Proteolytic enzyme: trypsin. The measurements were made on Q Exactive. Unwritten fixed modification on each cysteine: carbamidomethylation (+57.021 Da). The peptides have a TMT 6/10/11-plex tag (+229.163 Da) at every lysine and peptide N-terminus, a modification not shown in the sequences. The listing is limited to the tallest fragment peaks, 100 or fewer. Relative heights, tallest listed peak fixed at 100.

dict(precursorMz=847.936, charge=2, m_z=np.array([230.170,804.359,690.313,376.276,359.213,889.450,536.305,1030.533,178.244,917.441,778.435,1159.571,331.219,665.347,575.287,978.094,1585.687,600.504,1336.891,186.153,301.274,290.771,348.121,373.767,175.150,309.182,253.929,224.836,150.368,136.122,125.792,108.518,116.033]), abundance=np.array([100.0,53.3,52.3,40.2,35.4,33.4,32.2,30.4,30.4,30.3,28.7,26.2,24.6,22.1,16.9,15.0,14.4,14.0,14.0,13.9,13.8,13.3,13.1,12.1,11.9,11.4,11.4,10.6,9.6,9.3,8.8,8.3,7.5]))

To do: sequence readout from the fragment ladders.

The precursor at m/z 847.936, charge 2+, has a neutral mass of 1693.857 Da.

Here is the y series, read from the C-terminus and starting from water plus a proton (19.018):
y1 376.276: +357.258 = K(+229.16)
y2 536.305: +160.029 = C(+57.02)
y3 665.347: +129.042 = E
y4 778.435: +113.088 = L/I
Remaining mass between the last y ion and MH+: 916.43 = residues not identified by this step

The b-ion series, read from the N-terminus, with a start of 1.007 (one proton):
b1 359.213: +358.206 = E with the terminal +229.16
b3 575.287: +216.074 = a gap that could be D + T, or E + S
b4 690.313: +115.026 = D
b5 804.359: +114.046 = N
b6 917.441: +113.082 = L/I
b7 1030.533: +113.092 = L/I
b8 1159.571: +129.038 = E
Remaining mass between the last b ion and MH+ - H2O: 517.28 = a gap that could be C(+57.02) + K(+229.16)

Reading, N- to C-terminus: E(216.074 Da)DNLLECK (unresolved stretches are given as masses). Mass does not tell L from I, so L stands for either.

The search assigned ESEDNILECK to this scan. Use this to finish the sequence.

SE weighs 216.075, for the gap of 216.074.
Peptide mass: 1693.860 Da (calculated).

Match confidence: 99%
Assigned peaks:
whole tag	230.170
a1+	331.219
b1+	359.213
y1+	376.276
y2+	536.305
b3+	575.287
y3+	665.347
b4+	690.313
y4+	778.435
b5+	804.359
a6+	889.450
b6+	917.441
b7+	1030.533
b8+	1159.571